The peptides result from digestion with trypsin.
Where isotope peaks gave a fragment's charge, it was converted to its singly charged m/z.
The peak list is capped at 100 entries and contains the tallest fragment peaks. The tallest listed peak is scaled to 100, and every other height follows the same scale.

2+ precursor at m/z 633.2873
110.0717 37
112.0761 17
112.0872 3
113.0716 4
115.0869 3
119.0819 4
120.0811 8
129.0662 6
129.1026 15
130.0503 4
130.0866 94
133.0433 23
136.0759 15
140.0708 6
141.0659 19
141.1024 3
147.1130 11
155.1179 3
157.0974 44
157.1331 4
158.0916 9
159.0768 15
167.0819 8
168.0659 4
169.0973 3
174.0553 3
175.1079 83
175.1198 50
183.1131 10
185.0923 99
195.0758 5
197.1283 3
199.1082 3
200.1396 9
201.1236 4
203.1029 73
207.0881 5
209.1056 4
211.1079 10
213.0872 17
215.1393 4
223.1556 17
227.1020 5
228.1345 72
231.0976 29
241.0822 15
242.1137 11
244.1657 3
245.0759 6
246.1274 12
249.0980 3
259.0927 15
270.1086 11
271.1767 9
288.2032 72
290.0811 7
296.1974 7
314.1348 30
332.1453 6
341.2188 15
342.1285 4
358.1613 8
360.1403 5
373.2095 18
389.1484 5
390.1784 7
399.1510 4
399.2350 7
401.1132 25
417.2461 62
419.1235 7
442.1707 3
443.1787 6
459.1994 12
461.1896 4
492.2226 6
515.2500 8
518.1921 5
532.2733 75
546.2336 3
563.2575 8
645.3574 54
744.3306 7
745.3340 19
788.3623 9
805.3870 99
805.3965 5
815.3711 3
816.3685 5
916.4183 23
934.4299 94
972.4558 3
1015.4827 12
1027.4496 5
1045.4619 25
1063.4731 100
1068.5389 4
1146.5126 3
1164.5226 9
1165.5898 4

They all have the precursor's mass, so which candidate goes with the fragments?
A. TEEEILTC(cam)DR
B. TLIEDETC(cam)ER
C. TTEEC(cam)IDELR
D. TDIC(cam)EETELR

Answer: C
Ion types: b and y; matched: 4 for A, 3 for B, 12 for C and 4 for D.

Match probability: 99%
Annotation:
immonium R-NH3: 112.0872
immonium C(cam): 133.0433
y1-NH3: 158.0916
a2: 175.1079
y1: 175.1198
b2-H2O: 185.0923
b2: 203.1029
internal-TE-H2O: 213.0872
internal-TE: 231.0976
internal-EE-H2O: 241.0822
internal-DE: 245.0759
internal-EE: 259.0927
y2-NH3: 271.1767
y2: 288.2032
internal-EC(cam): 290.0811
b3-H2O: 314.1348
b3: 332.1453
internal-TEE-H2O: 342.1285
internal-IDE: 358.1613
internal-TEE: 360.1403
internal-C(cam)ID: 389.1484
y3-H2O: 399.2350
internal-EEC(cam)-H2O: 401.1132
y3: 417.2461
internal-EEC(cam): 419.1235
b4-H2O: 443.1787
b4: 461.1896
y4-NH3: 515.2500
internal-EC(cam)ID: 518.1921
y4: 532.2733
y5: 645.3574
y6-NH3: 788.3623
y6: 805.3870
y7-H2O: 916.4183
y7: 934.4299
y8-H2O: 1045.4619
y8: 1063.4731
y9-H2O: 1146.5126
y9: 1164.5226